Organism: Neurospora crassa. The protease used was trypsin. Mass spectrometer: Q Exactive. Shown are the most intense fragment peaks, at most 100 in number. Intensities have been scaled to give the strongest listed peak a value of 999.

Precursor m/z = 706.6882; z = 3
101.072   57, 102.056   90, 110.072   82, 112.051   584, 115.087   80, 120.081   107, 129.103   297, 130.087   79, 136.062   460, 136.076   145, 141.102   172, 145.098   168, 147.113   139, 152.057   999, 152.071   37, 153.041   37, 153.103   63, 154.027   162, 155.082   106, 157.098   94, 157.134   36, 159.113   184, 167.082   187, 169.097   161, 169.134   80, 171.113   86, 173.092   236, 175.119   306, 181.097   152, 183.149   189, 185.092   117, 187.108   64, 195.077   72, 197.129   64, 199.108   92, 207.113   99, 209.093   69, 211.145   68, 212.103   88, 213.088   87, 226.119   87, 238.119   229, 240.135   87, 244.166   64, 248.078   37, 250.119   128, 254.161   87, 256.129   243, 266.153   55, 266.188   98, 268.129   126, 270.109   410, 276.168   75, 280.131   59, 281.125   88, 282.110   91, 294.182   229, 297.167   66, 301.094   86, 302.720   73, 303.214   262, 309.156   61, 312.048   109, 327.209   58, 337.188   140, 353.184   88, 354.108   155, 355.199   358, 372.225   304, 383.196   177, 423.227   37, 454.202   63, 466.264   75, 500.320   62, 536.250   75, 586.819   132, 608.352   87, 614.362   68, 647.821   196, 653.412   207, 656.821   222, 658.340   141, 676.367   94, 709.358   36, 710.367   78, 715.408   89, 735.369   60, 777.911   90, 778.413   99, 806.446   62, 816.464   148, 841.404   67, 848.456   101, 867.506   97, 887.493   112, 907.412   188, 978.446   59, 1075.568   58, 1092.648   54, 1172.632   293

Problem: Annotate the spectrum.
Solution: 147.113 -> y1, 372.225 -> y4, 500.320 -> y5, 614.362 -> y6, 715.408 -> y7, 816.464 -> y8, 887.493 -> y9, 1075.568 -> y11, 1172.632 -> y12, 586.819 -> y12++, 777.911 -> y16++, 173.092 -> b2, 354.108 -> b3, 129.103 -> y1-H2O, 130.087 -> y1-NH3, 355.199 -> y4-NH3, 155.082 -> b2-H2O, 256.129 -> b3-H3PO4, 353.184 -> b4-H3PO4, 466.264 -> b5-H3PO4, 735.369 -> b8-H3PO4, 848.456 -> b9-H3PO4, 145.098 -> a2, 226.119 -> internal PGA, 270.109 -> internal PDG, 383.196 -> internal LPDG, 423.227 -> internal PLPD, 778.413 -> y16++ M+1

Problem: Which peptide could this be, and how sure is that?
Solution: TAT(+79.97)PLPDGLPSTATTNKPGAK, 0.95; alternatively T(+79.97)ATPLPDGLPSTATTNKPGAK, 0.05
Too few site-determining ions to place the modification firmly.

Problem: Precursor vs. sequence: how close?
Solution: The error is +1.0 ppm, given a calculated m/z of 706.6875.

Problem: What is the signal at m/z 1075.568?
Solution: m/z 1075.568 is identified as y11, representing the last 11 residues (STATTNKPGAK), charge 1+.